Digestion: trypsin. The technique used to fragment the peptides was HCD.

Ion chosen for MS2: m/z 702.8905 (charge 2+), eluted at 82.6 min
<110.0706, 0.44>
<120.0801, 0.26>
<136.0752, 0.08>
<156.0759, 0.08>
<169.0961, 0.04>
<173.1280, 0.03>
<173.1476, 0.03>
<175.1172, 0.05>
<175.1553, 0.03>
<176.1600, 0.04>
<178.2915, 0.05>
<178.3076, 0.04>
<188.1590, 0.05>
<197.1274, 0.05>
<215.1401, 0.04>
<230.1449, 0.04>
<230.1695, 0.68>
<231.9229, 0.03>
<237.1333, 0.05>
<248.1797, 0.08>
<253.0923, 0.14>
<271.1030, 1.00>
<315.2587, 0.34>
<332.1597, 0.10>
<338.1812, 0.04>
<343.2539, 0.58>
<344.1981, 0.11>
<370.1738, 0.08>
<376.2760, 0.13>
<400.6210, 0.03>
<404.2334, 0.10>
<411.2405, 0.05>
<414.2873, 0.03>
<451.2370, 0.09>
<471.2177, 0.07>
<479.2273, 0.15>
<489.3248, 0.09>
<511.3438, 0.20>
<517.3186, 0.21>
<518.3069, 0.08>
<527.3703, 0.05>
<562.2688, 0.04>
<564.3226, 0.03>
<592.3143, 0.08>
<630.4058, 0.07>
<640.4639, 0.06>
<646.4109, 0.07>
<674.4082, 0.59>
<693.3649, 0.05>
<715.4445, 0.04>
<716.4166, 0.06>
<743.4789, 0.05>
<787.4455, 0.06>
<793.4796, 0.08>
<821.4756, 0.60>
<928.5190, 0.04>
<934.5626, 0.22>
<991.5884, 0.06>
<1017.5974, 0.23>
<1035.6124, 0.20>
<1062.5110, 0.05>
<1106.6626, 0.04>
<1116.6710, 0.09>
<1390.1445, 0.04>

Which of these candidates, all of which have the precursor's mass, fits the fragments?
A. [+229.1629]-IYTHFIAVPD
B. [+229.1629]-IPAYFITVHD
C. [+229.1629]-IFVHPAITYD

Choose B, [+229.1629]-IPAYFITVHD. Looking at matched b and y ions, we get 2 for A, 10 for B and 2 for C.

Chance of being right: 99%
Fragment annotation:
- immonium H, 110.0706
- immonium F, 120.0801
- immonium Y, 136.0752
- int. PA, 169.0961
- int. IT-18, 197.1274
- int. IT, 215.1401
- tag ion, 230.1695
- int. VH, 237.1333
- y2-18, 253.0923
- y2, 271.1030
- a1, 315.2587
- int. PAY, 332.1597
- int. TVH, 338.1812
- b1, 343.2539
- y3, 370.1738
- y4, 471.2177
- int. PAYF, 479.2273
- b3, 511.3438
- int. PAYFI, 592.3143
- a4, 646.4109
- b4, 674.4082
- int. PAYFIT, 693.3649
- a5, 793.4796
- b5, 821.4756
- b6, 934.5626
- b7-18, 1017.5974
- b7, 1035.6124
- y9, 1062.5110
- b8-18, 1116.6710